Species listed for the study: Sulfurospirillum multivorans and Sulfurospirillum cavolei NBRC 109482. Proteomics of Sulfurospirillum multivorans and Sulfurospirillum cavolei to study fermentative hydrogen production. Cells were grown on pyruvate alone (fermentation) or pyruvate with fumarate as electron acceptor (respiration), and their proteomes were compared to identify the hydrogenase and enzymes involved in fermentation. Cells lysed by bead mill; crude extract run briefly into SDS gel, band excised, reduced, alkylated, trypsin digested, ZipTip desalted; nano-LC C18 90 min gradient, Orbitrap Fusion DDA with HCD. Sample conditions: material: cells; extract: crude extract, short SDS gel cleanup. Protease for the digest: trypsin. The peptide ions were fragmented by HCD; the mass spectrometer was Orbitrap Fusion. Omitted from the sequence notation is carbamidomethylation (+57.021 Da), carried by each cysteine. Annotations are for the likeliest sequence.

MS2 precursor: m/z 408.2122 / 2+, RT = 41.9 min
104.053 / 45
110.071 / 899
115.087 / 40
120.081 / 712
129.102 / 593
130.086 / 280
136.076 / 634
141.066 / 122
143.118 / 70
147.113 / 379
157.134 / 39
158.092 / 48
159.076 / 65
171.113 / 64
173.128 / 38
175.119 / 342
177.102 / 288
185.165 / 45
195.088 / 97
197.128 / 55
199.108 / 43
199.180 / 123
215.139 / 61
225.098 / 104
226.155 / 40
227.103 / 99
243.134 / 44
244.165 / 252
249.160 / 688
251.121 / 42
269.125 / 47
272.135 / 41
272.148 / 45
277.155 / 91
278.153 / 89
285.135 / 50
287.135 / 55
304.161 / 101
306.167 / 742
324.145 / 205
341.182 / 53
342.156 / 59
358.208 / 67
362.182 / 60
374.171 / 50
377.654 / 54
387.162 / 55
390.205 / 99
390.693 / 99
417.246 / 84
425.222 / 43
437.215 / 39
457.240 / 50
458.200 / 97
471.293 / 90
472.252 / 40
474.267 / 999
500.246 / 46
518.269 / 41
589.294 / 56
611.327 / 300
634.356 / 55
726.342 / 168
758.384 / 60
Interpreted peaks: [(110.071, "H immonium"), (120.081, "F immonium"), (143.118, "internal GL-CO"), (158.092, "y1-NH3+"), (171.113, "internal GL"), (175.119, "y1+"), (177.102, "a2+"), (195.088, "internal HG"), (215.139, "internal LE-CO"), (243.134, "internal LE"), (285.135, "internal FH"), (287.135, "y2-NH3+"), (304.161, "y2+"), (306.167, "y5++"), (324.145, "b3-H2O+"), (342.156, "b3+"), (417.246, "y3+"), (437.215, "internal HGLE"), (457.240, "y4-NH3+"), (474.267, "y4+"), (611.327, "y5+")]
Rank 1: GFHGLER, almost certain
Mods: none
Monoisotopic mass: 814.4086 Da
Intensity explained: 50%
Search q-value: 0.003
Protein's organism: Sulfurospirillum multivorans
Measured neutral mass: 814.410 Da
Specificity: one end was not made by the enzyme
Residues the ladder does not order: G1-F2